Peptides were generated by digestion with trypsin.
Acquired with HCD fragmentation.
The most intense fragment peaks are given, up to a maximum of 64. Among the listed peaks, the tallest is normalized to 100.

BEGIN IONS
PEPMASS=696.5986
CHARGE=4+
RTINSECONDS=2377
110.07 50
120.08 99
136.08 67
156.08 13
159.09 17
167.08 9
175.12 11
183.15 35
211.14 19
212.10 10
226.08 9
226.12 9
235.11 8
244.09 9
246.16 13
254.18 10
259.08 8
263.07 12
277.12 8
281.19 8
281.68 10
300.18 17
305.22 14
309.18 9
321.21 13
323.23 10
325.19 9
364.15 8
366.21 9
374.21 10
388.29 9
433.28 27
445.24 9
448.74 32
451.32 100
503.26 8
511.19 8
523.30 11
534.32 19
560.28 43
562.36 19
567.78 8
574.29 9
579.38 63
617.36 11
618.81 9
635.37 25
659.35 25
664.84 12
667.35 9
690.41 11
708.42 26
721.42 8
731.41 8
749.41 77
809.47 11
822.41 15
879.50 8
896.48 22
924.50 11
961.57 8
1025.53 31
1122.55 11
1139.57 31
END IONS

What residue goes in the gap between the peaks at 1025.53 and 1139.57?
The spacing comes out at 114.04. That corresponds to asparagine (N), residue mass 114.04.

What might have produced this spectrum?
[+304.2071]-QTTNFENPIYAEM[+15.9949]DTEQK[+304.2071]
How sure: almost certain
Could also be: none in contention

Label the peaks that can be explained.
y1 451.32, immonium F 120.08, b4 749.41, immonium Y 136.08, y2 579.38, int(PI-CO) 183.15, b7 1139.57, b6 1025.53, b1 433.28, y3 708.42, b3 635.37, b5 896.48, b2 534.32, y2-NH3 562.36, int(PI) 211.14, tag ion 305.22, int(M[+15.9949]D) 263.07, b3-H2O 617.36, y4 809.47, b7-NH3 1122.55, y5 924.50, y3-H2O 690.41, int(PIY) 374.21, y2-NH3++ 281.68, int(NP) 212.10, int(NPI) 325.19, int(EN-H2O) 226.08, int(PIYAE) 574.29, int(EN) 244.09, int(PIYA) 445.24, b4-H2O 731.41, int(FE) 277.12, a4 721.42, int(YA) 235.11, int(YAE) 364.15, int(YAEM[+15.9949]) 511.19